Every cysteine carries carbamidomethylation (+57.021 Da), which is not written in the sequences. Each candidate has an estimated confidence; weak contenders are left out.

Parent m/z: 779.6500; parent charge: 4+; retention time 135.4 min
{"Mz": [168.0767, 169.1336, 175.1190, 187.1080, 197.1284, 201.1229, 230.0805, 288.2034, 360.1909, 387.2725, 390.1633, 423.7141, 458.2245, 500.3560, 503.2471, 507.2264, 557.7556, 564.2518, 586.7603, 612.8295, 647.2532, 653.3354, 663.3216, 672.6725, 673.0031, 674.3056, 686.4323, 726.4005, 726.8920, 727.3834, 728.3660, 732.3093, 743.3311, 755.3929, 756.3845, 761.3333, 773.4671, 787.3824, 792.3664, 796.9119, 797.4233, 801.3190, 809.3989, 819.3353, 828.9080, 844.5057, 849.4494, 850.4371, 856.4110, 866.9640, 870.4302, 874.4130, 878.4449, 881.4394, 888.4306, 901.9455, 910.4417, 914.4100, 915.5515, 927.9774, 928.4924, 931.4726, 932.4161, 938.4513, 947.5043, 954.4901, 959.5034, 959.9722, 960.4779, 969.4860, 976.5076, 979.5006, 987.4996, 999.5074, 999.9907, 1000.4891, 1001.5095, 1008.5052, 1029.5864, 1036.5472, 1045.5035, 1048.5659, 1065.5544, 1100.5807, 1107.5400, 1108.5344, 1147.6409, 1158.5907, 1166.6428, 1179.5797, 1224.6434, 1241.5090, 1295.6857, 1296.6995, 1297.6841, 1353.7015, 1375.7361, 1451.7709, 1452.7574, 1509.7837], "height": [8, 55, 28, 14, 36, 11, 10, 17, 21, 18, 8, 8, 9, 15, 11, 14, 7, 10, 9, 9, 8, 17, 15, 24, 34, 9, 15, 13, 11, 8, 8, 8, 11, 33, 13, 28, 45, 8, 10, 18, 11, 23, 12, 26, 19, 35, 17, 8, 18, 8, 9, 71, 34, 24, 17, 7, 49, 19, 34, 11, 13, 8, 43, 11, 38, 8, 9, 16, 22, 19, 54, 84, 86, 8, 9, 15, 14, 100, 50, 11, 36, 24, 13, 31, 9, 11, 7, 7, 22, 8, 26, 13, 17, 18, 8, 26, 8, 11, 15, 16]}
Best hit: none found
Measured neutral mass: 3114.571 Da

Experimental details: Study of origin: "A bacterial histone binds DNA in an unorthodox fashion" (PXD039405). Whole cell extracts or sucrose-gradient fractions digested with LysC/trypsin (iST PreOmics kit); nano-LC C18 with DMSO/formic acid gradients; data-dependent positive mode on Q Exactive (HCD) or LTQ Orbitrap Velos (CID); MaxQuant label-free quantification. Experimental condition: organism: Bdellovibrio bacteriovorus; material: cells; extract: whole cell extract; method: Q Exactive, HCD, 120 min gradient. The protease here was trypsin. Fragmentation was carried out by HCD.